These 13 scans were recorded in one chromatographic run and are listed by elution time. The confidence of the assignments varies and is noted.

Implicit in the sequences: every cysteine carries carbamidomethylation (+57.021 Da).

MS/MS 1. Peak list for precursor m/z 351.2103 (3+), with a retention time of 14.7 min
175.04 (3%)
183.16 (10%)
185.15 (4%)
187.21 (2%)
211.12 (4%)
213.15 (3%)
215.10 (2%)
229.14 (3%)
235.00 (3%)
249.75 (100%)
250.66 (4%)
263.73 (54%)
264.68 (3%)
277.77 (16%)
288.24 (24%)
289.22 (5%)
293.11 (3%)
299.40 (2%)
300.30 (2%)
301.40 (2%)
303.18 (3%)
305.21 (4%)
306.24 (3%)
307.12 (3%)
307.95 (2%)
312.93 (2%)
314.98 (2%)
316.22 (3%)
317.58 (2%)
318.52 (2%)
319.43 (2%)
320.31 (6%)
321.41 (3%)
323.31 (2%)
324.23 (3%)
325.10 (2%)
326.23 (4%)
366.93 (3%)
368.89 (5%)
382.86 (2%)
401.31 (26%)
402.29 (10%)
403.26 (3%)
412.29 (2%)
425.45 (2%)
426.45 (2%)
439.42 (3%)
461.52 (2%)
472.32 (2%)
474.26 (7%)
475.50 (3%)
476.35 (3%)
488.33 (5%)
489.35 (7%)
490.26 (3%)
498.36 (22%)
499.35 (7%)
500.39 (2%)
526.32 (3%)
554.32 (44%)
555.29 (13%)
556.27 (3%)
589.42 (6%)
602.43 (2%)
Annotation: y2 = 288.24 | y3 = 401.31 | y4 = 498.36 | y4++ = 249.75 | b4 = 554.32 | b4++ = 277.77 | b2-NH3 = 303.18 | y3 isotope = 402.29 | y4 isotope = 499.35 | b4 isotope = 555.29
Candidates, best first:
- YRPHPLLR (99%)
Precursor mass error: +0.4 ppm; Share of listed intensity explained: 54%; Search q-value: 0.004

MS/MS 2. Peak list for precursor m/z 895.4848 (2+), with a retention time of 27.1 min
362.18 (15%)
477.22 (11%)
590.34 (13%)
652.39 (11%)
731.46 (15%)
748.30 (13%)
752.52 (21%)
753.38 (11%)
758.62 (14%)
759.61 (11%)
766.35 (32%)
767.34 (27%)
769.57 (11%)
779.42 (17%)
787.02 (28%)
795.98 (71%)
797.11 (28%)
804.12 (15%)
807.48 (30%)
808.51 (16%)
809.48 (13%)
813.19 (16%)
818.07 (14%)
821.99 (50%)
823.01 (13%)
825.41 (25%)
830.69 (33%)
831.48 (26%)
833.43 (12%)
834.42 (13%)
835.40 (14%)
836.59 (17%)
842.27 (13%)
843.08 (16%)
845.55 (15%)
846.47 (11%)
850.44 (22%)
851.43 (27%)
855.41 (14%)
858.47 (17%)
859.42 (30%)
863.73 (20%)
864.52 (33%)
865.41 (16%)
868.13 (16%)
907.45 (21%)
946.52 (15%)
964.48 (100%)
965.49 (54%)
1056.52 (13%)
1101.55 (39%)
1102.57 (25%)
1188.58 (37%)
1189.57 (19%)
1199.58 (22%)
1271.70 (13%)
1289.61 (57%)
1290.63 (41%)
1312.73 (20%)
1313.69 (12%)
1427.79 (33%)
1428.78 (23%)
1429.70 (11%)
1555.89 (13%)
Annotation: y3 = 362.18 | y4 = 477.22 | y5 = 590.34 | y6 = 753.38 | y8 = 907.45 | y9 = 964.48 | y10 = 1101.55 | y11 = 1188.58 | y12 = 1289.61 | y14++ = 752.52 | y15++ = 795.98 | y16++ = 845.55 | b8 = 825.41 | b12 = 1199.58 | b13 = 1312.73 | b14 = 1427.79 | b15 = 1555.89 | b16++ = 821.99 | y9-H2O = 946.52 | b8-H2O = 807.48 | b9-H2O = 864.52 | b8-H2O isotope = 808.51 | b9-H2O isotope = 865.41 | y9 isotope = 965.49 | y10 isotope = 1102.57 | y11 isotope = 1189.57 | y12 isotope = 1290.63 | b13 isotope = 1313.69 | b14 isotope = 1428.78
Candidates, best first:
- VVSTITSHGPGYLDKSK with an M+1 precursor (99%)
Share of listed intensity explained: 58%; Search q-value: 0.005

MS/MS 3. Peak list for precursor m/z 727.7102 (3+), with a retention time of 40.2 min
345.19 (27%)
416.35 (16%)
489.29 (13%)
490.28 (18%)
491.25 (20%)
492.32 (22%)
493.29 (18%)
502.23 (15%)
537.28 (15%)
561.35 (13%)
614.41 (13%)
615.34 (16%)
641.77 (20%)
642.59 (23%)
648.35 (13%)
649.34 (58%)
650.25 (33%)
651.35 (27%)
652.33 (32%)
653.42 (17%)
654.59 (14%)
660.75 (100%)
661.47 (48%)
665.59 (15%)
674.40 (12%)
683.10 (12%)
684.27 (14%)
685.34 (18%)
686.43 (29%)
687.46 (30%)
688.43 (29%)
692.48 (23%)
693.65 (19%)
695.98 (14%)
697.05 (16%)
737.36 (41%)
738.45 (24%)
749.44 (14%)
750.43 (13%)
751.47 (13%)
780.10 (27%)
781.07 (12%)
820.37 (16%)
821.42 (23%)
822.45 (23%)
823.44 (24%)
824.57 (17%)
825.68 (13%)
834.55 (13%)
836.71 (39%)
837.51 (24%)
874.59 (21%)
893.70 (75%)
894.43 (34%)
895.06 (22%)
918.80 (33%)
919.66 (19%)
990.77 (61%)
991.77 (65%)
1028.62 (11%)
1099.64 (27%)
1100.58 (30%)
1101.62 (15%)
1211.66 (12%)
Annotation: y3 = 345.19 | y4 = 416.35 | y8 = 834.55 | y14++ = 780.10 | y15++ = 836.71 | y16++ = 893.70 | y18++ = 990.77 | y18+++ = 660.75 | b7 = 737.36 | b17++ = 918.80 | b5-H2O = 491.25 | b5-NH3 = 492.32 | b7 isotope = 738.45
Candidates, best first:
- TVGHNIDLRPNETMSVAPTK with an M+1 precursor (60%)
- TVGHNIDLRPN[+0.9840]ETMSVAPTK (10%)
- TVGHN[+0.9840]IDLRPNETMSVAPTK (5%)
Either deamidation, or the instrument picked a heavier isotope.

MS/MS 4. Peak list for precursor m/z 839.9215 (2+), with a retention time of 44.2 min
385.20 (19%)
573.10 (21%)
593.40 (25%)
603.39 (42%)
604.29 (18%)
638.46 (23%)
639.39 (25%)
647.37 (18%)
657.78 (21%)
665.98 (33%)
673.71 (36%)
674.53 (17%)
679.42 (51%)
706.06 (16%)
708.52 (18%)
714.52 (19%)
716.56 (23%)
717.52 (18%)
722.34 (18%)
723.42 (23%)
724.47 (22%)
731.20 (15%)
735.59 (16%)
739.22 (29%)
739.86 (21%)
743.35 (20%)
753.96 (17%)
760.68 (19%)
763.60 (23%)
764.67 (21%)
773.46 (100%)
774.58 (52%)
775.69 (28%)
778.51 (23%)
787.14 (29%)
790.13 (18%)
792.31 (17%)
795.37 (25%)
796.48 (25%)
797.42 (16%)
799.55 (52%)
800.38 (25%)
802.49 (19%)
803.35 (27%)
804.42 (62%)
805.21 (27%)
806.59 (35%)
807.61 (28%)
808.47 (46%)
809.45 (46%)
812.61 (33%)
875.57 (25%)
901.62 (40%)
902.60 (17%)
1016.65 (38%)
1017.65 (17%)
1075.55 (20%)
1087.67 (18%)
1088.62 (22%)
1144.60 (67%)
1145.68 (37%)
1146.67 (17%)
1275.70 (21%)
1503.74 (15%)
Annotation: y5 = 603.39 | y6 = 716.56 | y7 = 773.46 | y8 = 901.62 | y9 = 1016.65 | y10 = 1087.67 | y11 = 1144.60 | y11++ = 573.10 | y12 = 1275.70 | y12++ = 638.46 | y13++ = 673.71 | b11 = 1075.55 | b15 = 1503.74 | b4-H2O = 385.20 | y5 isotope = 604.29 | y7 isotope = 774.58 | y8 isotope = 902.60 | y9 isotope = 1017.65 | y11 isotope = 1145.68
Candidates, best first:
- EAMAMGADKGILVTDR with an M+1 precursor (99%)
Share of listed intensity explained: 35%; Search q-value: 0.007

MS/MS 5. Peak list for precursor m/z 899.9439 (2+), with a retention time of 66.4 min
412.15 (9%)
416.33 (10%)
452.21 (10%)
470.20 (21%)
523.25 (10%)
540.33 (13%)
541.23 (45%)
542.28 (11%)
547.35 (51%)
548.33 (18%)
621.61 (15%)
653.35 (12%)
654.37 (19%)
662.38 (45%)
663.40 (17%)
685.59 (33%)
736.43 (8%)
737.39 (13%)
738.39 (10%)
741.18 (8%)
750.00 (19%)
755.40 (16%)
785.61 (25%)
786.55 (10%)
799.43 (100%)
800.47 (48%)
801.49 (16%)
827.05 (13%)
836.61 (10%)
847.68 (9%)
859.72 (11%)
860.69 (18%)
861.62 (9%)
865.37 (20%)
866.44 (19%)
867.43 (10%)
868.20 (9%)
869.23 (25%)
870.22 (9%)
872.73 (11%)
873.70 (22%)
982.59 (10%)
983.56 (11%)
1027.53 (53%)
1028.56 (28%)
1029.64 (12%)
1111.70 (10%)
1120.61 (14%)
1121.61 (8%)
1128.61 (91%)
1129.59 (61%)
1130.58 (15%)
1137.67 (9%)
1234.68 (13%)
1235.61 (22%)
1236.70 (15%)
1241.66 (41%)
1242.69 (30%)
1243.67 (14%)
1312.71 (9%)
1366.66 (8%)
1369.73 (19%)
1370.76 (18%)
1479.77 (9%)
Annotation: y3 = 416.33 | y4 = 547.35 | y5 = 662.38 | y6 = 799.43 | y8 = 1027.53 | y9 = 1128.61 | y10 = 1241.66 | y10++ = 621.61 | y11 = 1312.71 | y12 = 1369.73 | y12++ = 685.59 | y13++ = 750.00 | y14++ = 785.61 | b11 = 1137.67 | b4-H2O = 412.15 | b5-NH3 = 470.20 | b6-H2O = 540.33 | b6-NH3 = 541.23 | b7-H2O = 653.35 | b7-NH3 = 654.37 | b8-NH3 = 755.40 | b10-H2O = 982.59 | b10-NH3 = 983.56 | b11-NH3 = 1120.61 | b12-H2O = 1234.68 | b12-NH3 = 1235.61 | b13-NH3 = 1366.66 | b14-NH3 = 1479.77 | b6-NH3 isotope = 542.28 | y4 isotope = 548.33 | y5 isotope = 663.40 | y6 isotope = 800.47 | y8 isotope = 1028.56 | b11-NH3 isotope = 1121.61 | y9 isotope = 1129.59 | b12-NH3 isotope = 1236.70 | y10 isotope = 1242.69 | y12 isotope = 1370.76
Candidates, best first:
- QTAEGALTEVHDMLQR (99%)
Precursor mass error: +2.9 ppm; Share of listed intensity explained: 75%; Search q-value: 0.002

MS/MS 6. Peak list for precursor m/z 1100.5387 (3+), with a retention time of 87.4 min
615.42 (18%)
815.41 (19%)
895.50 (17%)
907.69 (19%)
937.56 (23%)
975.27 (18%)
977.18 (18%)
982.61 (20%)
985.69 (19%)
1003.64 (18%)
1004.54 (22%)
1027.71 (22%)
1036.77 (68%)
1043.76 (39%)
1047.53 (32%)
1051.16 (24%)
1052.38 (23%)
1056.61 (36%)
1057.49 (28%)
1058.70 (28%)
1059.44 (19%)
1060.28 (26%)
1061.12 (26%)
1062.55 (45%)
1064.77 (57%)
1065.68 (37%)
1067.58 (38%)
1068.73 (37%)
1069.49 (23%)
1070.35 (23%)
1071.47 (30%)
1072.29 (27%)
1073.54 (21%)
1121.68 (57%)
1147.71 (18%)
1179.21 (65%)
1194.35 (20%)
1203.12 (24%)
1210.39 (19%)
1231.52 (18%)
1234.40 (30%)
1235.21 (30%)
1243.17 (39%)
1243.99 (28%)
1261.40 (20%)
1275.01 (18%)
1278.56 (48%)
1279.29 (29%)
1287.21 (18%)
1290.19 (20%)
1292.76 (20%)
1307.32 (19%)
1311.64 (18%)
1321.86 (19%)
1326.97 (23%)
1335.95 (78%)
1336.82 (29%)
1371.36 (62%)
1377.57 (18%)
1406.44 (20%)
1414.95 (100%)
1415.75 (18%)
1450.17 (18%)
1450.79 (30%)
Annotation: y6 = 815.41 | y19++ = 1036.77 | y21++ = 1121.68 | y22++ = 1179.21 | y24++ = 1278.56 | y25++ = 1335.95 | y26++ = 1371.36 | y27++ = 1414.95 | y28++ = 1450.17 | b21-H2O++ = 977.18 | y30+++ or y8 = 1043.76 | y11-NH3 or b27++ = 1311.64
Candidates, best first:
- GLTQASANAQDGISAVQTAEGALTEVHDM[+15.9949]LQR with an M+1 precursor (80%)

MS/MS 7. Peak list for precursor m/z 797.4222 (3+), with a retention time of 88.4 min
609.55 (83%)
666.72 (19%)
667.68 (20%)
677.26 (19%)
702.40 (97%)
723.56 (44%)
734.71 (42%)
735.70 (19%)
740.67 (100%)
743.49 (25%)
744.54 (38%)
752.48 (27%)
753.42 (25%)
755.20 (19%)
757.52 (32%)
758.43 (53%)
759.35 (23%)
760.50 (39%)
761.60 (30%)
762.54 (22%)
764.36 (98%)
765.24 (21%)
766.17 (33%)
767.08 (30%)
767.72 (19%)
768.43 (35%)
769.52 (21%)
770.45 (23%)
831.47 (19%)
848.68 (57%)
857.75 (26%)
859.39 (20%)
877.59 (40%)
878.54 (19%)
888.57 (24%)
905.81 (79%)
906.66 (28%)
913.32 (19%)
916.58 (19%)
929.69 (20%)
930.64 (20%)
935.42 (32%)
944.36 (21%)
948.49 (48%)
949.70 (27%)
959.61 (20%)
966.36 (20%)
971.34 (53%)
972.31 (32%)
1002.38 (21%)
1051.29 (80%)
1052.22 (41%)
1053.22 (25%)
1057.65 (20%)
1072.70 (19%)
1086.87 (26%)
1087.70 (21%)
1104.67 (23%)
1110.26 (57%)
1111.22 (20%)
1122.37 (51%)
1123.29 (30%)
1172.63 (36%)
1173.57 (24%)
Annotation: y8 = 877.59 | y9 = 948.49 | y11 = 1104.67 | y12++ = 609.55 | y14++ = 723.56 | y16++ = 848.68 | y17++ = 905.81 | y18++ = 971.34 | y19+++ = 702.40 | y20++ = 1110.26 | y20+++ = 740.67 | y21+++ = 764.36 | b7 = 831.47 | b8 = 944.36 | b9 = 1057.65 | b10 = 1172.63 | b19++ = 1051.29 | b20++ = 1086.87 | b21++ = 1122.37 | y8 isotope = 878.54 | b10 isotope = 1173.57
Candidates, best first:
- VADYMNHLIDIGVAGFRLDAAK with an M+1 precursor (98%)
Share of listed intensity explained: 49%; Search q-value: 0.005

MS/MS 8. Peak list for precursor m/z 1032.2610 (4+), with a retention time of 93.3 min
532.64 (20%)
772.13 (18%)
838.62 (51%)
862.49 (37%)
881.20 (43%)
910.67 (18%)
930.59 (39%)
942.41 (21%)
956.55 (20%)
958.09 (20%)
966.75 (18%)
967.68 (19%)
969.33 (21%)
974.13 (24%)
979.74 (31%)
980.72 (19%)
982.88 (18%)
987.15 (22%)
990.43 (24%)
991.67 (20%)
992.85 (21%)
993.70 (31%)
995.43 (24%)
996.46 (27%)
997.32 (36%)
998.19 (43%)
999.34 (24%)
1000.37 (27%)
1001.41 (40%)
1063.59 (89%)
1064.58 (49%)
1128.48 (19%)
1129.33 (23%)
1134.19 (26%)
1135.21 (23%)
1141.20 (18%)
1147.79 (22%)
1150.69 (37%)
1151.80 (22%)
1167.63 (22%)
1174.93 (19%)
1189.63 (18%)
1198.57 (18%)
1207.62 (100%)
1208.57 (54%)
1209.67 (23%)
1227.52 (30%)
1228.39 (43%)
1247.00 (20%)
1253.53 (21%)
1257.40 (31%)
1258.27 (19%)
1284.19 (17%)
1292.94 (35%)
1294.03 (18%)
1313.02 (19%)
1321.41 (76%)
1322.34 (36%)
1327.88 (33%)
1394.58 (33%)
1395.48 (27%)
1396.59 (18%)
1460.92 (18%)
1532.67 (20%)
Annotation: y7 = 838.62 | y8 = 966.75 | y9 = 1063.59 | y9++ = 532.64 | y10 = 1150.69 | y11 = 1207.62 | y14++ = 772.13 | y17++ = 930.59 | y18++ = 987.15 | y26+++ = 982.88 | b9 = 956.55 | b20++ = 1134.19 | b22++ = 1257.40 | b23++ = 1292.94 | b24++ = 1321.41 | b25++ = 1394.58 | b28++ = 1532.67 | y11-H2O = 1189.63 | y21-H2O++ = 1147.79 | y9 isotope = 1064.58 | y10 isotope = 1151.80 | y11 isotope = 1208.57
Candidates, best first:
- DGVIQQVDTPQNLYDKPQNLFVAGFMGSPQMNFLDAK (90%)
Precursor mass error: +4.2 ppm; Share of listed intensity explained: 44%; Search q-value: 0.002

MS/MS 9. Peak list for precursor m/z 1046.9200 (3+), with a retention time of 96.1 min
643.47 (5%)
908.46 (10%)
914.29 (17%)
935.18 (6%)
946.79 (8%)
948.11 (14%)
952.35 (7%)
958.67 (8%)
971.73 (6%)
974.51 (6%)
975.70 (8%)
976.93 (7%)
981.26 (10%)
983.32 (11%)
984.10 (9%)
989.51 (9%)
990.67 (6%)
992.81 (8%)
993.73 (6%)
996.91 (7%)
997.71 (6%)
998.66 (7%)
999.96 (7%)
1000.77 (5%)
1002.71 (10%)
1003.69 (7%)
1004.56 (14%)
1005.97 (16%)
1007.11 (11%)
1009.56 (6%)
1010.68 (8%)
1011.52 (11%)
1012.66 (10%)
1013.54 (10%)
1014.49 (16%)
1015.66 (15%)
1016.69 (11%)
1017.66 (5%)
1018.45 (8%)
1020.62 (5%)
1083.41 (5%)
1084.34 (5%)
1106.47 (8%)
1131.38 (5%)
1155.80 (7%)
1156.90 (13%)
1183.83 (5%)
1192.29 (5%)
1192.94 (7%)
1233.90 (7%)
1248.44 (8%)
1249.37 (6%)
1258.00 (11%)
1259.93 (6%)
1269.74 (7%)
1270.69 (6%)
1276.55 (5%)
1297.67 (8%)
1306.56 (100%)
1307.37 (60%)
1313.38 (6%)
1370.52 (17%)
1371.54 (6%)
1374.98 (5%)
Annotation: y7 = 643.47 | y13 = 1269.74 | y21++ = 983.32 | y23++ = 1106.47 | y24++ = 1156.90 | y26++ = 1258.00 | y27++ = 1306.56 | y28++ = 1370.52 | b28++ = 1374.98 | y13 isotope = 1270.69
Candidates, best first:
- ELGVKPMATFVAGALAGVRPEVMGIGPVAATK with an M+1 precursor (85%)
Share of listed intensity explained: 27%; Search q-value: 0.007

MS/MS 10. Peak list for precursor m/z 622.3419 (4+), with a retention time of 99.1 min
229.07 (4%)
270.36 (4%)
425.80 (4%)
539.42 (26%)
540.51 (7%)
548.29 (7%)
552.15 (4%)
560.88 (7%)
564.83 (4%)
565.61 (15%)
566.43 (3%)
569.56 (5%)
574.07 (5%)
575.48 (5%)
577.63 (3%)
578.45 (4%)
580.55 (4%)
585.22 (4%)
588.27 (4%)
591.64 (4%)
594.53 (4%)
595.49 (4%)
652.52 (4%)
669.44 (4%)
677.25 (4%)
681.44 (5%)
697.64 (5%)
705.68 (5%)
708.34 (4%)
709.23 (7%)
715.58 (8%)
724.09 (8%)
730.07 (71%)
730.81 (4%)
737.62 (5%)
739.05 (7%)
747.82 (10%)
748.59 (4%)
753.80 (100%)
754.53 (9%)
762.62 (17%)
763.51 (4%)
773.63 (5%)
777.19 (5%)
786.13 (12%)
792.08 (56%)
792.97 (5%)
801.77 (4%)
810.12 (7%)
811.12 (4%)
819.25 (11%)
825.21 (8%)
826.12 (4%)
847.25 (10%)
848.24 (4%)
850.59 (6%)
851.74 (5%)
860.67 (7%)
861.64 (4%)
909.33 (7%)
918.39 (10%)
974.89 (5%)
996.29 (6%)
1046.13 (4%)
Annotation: y5 = 539.42 | y6 = 652.52 | y8 = 850.59 | y13++ = 773.63 | y14++ = 847.25 | y17++ = 996.29 | y19+++ = 730.07 | y21+++ = 792.08 | b2 = 229.07 | b7 = 681.44 | b14++ = 819.25 | b16++ = 918.39 | y20+++ or y7 = 753.80 | y21-H2O+++ or y21-NH3+++ = 786.13 | y5 isotope = 540.51
Candidates, best first:
- IDAPVNAIFWIMKDPTIPPVVK and a sodium ion in place of a proton (+21.982 Da), position not fixed by the fragments (90%)

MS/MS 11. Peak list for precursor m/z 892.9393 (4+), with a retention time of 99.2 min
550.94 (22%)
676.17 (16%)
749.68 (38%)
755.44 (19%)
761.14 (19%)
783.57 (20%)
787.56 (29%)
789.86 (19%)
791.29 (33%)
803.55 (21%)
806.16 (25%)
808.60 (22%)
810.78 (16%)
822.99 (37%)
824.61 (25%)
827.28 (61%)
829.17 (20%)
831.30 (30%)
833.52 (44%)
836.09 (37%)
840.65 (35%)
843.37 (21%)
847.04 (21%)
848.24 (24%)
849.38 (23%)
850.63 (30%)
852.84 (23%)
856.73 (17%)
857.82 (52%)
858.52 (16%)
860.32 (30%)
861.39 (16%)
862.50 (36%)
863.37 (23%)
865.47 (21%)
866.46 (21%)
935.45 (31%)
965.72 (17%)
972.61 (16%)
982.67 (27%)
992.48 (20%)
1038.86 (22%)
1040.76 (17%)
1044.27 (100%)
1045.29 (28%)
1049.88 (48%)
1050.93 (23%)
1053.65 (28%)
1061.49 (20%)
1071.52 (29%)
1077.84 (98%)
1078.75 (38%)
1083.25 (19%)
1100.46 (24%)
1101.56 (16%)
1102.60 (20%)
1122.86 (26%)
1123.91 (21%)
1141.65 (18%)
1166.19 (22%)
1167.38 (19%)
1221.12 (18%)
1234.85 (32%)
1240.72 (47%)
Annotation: y11++ = 550.94 | y14++ = 749.68 | y15++ = 806.16 | y17++ = 935.45 | y20++ = 1077.84 | y21++ = 1141.65 | y24+++ = 833.52 | y29+++ = 1049.88 | b9 = 1071.52 | b16++ = 850.63 | b21++ = 1166.19 | b22++ = 1234.85 | b7-H2O = 791.29
Candidates, best first:
- YGTVWSDYVGGTQGDLEEIFLHPGESVIQVSGK with an M+1 precursor (80%)
- YGTVWSDYVGGTQGDLEEIFLHPGESVIQ[+0.9840]VSGK (5%)
Either deamidation, or the instrument picked a heavier isotope.

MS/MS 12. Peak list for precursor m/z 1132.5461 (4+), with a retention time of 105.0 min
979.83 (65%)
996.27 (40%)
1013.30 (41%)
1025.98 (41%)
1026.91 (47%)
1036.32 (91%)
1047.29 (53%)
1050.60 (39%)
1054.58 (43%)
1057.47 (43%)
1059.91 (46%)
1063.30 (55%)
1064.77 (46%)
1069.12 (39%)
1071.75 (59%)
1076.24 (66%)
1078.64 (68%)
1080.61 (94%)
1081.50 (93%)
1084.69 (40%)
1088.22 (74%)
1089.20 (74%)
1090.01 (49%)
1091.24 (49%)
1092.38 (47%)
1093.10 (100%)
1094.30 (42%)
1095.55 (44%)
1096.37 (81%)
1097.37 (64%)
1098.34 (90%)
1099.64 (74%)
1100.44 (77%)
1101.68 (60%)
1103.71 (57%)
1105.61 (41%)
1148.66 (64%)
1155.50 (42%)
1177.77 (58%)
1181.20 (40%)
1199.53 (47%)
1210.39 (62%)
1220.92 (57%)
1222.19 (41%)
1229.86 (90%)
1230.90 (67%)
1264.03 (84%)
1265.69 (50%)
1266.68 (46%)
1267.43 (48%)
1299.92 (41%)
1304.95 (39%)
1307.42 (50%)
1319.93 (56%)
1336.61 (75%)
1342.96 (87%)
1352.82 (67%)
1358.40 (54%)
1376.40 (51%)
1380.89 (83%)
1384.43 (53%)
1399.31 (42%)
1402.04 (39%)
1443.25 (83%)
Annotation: y10 = 1267.43 | b20++ = 1099.64 | b21++ = 1181.20
Candidates, best first:
- NIPSARISCPKGSQAYGSYCYALFQIPQTWFDAELACQK with an M+1 precursor (35%)

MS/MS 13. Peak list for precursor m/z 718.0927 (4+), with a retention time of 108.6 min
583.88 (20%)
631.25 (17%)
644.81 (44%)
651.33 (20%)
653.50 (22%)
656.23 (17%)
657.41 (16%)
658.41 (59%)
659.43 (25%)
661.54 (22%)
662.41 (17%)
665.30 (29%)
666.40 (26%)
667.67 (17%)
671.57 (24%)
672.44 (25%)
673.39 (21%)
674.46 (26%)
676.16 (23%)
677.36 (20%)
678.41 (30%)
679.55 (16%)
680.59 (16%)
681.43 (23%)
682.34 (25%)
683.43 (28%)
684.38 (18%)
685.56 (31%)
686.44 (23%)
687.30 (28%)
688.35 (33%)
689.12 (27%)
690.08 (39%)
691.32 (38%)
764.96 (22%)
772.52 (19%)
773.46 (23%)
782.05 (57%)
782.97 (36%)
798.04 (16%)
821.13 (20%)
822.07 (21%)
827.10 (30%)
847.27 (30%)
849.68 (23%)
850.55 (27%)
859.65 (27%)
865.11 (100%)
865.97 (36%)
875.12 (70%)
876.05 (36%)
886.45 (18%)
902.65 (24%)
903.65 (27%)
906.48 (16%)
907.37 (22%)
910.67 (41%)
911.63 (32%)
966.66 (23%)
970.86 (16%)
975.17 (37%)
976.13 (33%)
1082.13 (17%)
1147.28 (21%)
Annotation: y6 = 658.41 | y7 = 772.52 | y12++ = 661.54 | y14++ = 782.05 | y15++ = 875.12 | y16++ = 910.67 | y17++ = 975.17 | y19++ = 1082.13 | y6 isotope = 659.43
Candidates, best first:
- YNNWETIEAWIQQVANDNPDLVSK with a sodium ion in place of a proton (+21.982 Da); the site is not settled (30%)

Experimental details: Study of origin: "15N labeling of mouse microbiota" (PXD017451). The sample: organism: Mus musculus gut microbiota; material: stool; treatment: 15N-labelled diet; mixture: labelled sample plus unlabelled day 0 reference. Peptides were generated by digestion with trypsin. How were the spectra acquired? On LTQ Orbitrap Elite, using CID. MS2 resolution: low (0.5 m/z tolerance).